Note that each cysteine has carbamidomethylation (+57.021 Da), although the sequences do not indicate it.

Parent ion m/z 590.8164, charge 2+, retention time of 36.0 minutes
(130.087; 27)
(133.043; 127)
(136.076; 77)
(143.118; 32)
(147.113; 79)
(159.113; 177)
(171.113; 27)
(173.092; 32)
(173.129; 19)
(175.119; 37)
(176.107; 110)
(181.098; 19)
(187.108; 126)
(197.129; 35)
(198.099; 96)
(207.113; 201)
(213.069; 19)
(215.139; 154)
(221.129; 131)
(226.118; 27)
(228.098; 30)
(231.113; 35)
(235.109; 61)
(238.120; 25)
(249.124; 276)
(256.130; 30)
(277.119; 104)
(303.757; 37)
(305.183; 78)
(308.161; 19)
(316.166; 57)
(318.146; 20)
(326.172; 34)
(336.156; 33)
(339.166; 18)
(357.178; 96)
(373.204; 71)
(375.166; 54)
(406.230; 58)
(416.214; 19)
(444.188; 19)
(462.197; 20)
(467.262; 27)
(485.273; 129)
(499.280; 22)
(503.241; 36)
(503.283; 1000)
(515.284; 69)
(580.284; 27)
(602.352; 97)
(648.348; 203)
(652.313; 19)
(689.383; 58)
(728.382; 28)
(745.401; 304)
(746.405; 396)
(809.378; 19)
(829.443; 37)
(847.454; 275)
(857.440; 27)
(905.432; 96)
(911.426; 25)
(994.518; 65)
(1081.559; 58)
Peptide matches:
1) VSFTGSVPTGTK, probability 99%
Precursor mass error: +4.0 ppm; Cleavages seen: 10 of 11; Neutral mass: 1179.618 Da; Residues the ladder does not order: G10-T11
Annotation:
147.113 y1
305.183 y3
406.230 y4
503.283 y5
602.352 y6
689.383 y7
746.405 y8
847.454 y9
994.518 y10
1081.559 y11
187.108 b2
130.087 y1-17
485.273 y5-18
829.443 y9-18
316.166 b3-18
159.113 a2
197.129 int. VP
207.113 int. SF-28
221.129 int. FT-28
231.113 int. FT-18
235.109 int. SF
238.120 int. PTG-18
249.124 int. FT
256.130 int. PTG
318.146 int. SFT-18
336.156 int. SFT
357.178 int. PTGT

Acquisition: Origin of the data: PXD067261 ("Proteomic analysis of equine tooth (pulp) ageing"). The biological material was derived from Equus caballus. The sample: material: dental pulp of cheek tooth; extract: guanidine hydrochloride extract. The peptides come from proteins digested with trypsin. Spectra were acquired on Q Exactive HF.